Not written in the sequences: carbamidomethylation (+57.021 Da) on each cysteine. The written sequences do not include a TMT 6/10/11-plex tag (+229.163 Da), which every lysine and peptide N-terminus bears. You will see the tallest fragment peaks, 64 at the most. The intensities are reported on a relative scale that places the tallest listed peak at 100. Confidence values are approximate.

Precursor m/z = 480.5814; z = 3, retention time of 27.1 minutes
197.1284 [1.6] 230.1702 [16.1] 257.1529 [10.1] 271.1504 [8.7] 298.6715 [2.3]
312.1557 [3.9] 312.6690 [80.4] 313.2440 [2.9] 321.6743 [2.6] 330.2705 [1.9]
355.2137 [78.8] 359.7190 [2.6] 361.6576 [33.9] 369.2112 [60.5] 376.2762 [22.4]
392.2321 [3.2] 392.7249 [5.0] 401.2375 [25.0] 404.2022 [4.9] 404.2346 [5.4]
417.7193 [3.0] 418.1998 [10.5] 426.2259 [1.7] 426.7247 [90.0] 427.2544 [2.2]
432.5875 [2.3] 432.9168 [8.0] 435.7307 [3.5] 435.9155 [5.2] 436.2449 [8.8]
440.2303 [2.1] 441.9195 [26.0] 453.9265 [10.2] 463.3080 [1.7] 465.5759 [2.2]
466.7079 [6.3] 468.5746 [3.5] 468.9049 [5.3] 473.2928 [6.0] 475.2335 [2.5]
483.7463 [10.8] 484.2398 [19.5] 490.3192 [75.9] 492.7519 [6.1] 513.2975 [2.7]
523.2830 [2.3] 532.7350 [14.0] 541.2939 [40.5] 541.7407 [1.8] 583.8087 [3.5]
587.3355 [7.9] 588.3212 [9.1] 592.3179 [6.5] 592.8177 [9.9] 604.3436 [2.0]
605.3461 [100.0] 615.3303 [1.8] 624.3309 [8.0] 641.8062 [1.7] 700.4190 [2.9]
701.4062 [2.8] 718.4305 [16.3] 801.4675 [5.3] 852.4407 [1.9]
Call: SSHT(+79.97)LDNK
Reliability: confident, 99%
Modifications: phosphorylation on T4
Formula: C52[13C]8H101N14[15N]2O22P
Precursor error: +0.0 ppm
Matched intensity: 72%
From protein: RNA-binding protein musashi, putative (PF3D7_0916700, Q8I2Y5)
Location: 200-207
Measured neutral mass: 1438.722 Da
Fragment ions: 230.1702 is whole tag; 271.1504 is b3(2+); 312.6690 is b4-H3PO4(2+); 359.7190 is y4(2+); 361.6576 is b4(2+); 369.2112 is b5-H3PO4(2+); 376.2762 is y1; 401.2375 is y5-H3PO4(2+); 404.2346 is b2; 418.1998 is b5(2+); 426.7247 is b6-H3PO4(2+); 466.7079 is b6-H2O(2+); 473.2928 is y2-NH3; 483.7463 is b7-H3PO4(2+); 490.3192 is y2; 513.2975 is a3; 523.2830 is b3-H2O; 532.7350 is b7(2+); 541.2939 is b3; 587.3355 is y3-H2O; 588.3212 is y3-NH3; 605.3461 is y3; 624.3309 is b4-H3PO4; 700.4190 is y4-H2O; 701.4062 is y4-NH3; 718.4305 is y4; 801.4675 is y5-H3PO4; 852.4407 is b6-H3PO4

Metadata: Sample source (organism): Plasmodium falciparum 3D7. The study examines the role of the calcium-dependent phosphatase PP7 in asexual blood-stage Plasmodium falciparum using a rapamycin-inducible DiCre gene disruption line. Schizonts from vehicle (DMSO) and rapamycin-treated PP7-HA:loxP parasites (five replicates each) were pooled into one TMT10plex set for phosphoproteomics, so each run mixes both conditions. Conditions of this sample: strain: 3D7 DiCre PP7-HA:loxP; material: schizonts (saponin-lysed parasite pellet); medium: RPMI 1640 with Albumax II in human erythrocytes; extract: SMOAC phosphopeptide enrichment, basic reversed-phase fractionation; tmt channels: vehicle (DMSO) vs rapamycin-induced PP7 disruption, 5 each; fraction: fraction 4. Digestion: trypsin. Instrument and fragmentation method: Orbitrap Eclipse, CID.